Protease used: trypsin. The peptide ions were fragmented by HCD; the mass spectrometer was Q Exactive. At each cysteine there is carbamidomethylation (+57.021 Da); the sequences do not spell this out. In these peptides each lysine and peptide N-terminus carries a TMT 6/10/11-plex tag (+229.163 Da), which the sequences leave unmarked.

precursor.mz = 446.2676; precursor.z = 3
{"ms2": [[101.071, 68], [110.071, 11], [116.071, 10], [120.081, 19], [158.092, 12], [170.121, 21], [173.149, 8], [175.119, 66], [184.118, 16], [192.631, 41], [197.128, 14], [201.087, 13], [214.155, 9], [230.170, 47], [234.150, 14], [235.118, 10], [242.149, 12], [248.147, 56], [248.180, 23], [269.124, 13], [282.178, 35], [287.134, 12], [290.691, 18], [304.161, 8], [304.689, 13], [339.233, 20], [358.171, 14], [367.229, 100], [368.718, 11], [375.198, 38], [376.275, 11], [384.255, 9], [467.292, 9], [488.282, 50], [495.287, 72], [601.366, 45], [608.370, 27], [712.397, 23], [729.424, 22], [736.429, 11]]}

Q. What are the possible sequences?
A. HQLQLLAER
Estimated confidence: high, 99%
Could also be: none

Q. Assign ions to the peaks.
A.
Q immonium	101.071
H immonium	110.071
y1-NH3	158.092
y1	175.119
b1(2+)	184.118
internal AE	201.087
internal QL-CO	214.155
cleaved tag	230.170
internal QL	242.149
b2(2+)	248.147
y2-NH3	287.134
y2	304.161
b3(2+)	304.689
a1	339.233
y3-NH3	358.171
b1	367.229
b4(2+)	368.718
y3	375.198
a2	467.292
y4	488.282
b2	495.287
y5	601.366
b3	608.370
y6-NH3	712.397
y6	729.424
b4	736.429

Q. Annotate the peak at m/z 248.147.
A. m/z 248.147 represents b2(2+), namely the first 2 residues (HQ), charge 2+.

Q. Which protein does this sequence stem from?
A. Glutamine--tRNA ligase (Qars1, Q8BML9), residues 133 to 141.

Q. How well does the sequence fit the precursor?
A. Theoretical m/z 446.2681; mass error -1.2 ppm.